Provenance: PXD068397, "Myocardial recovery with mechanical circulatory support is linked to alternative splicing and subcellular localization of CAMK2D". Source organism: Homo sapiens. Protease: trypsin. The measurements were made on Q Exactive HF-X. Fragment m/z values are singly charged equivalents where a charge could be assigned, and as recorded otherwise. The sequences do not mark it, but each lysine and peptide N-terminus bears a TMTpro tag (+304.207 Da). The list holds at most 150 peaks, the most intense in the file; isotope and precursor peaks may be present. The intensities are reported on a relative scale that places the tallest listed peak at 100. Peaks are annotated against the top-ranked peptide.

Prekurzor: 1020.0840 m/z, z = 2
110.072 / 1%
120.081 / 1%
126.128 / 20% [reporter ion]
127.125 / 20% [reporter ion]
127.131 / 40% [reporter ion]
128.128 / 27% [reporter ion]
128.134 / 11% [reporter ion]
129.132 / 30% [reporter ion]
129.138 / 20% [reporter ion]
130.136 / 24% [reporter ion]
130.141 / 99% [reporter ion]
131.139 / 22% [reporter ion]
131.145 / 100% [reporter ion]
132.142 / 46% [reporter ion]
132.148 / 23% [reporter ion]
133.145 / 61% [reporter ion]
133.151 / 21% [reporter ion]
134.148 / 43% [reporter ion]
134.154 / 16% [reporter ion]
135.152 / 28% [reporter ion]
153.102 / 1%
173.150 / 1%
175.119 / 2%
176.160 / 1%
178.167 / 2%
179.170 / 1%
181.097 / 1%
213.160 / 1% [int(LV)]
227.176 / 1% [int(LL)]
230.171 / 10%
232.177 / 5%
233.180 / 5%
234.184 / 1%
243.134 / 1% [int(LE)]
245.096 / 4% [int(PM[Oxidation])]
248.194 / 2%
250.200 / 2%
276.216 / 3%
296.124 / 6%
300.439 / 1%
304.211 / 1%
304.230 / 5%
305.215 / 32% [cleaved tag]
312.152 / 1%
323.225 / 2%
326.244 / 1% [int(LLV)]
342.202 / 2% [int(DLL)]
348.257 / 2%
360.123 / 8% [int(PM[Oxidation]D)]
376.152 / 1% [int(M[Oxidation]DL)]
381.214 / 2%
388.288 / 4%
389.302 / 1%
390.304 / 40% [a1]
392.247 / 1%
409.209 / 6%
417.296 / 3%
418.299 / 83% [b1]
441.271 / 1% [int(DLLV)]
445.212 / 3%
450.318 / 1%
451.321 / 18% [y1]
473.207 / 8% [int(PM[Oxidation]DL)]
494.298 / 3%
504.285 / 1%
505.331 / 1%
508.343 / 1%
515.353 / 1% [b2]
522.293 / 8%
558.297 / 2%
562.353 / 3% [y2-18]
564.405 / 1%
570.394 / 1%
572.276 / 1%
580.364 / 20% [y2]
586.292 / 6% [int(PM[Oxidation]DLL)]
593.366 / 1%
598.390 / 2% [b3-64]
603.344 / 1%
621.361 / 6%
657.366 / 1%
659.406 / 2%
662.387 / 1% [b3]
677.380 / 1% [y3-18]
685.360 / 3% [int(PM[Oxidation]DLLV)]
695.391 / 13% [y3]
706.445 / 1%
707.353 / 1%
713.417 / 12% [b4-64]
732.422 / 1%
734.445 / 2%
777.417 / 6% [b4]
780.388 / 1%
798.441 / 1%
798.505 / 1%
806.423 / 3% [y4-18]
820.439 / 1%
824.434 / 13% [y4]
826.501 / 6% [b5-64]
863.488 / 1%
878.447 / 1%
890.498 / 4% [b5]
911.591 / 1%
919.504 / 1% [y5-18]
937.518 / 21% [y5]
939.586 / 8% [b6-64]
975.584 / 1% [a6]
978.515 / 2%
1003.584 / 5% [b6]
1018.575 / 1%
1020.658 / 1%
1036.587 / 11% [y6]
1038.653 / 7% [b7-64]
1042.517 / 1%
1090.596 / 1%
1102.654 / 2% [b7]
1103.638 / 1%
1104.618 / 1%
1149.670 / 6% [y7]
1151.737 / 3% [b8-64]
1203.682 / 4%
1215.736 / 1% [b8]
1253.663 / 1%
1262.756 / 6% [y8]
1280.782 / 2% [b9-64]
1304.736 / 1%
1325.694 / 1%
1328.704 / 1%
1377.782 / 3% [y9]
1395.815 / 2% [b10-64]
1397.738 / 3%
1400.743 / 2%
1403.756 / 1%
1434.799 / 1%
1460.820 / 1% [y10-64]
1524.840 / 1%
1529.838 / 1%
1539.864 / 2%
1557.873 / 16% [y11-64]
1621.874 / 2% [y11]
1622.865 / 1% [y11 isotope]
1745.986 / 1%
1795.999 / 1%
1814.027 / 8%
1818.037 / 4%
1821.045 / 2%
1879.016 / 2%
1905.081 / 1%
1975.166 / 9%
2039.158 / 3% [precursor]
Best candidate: LPM[Oxidation]DLLVLEDEK
Match confidence: 0.99
PTMs: oxidation on M3; Elemental formula: C79[13C]14H157N15[15N]4O28S; Calculated monoisotopic mass: 2038.1517 Da; Mass error: +0.8 ppm; Explained intensity: 86%; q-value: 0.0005; Protein: Ankyrin repeat domain-containing protein 2 (ANKRD2, Q9GZV1); Protein positions: 66-77; Protein's organism: Homo sapiens; Neutral mass: 2038.153 Da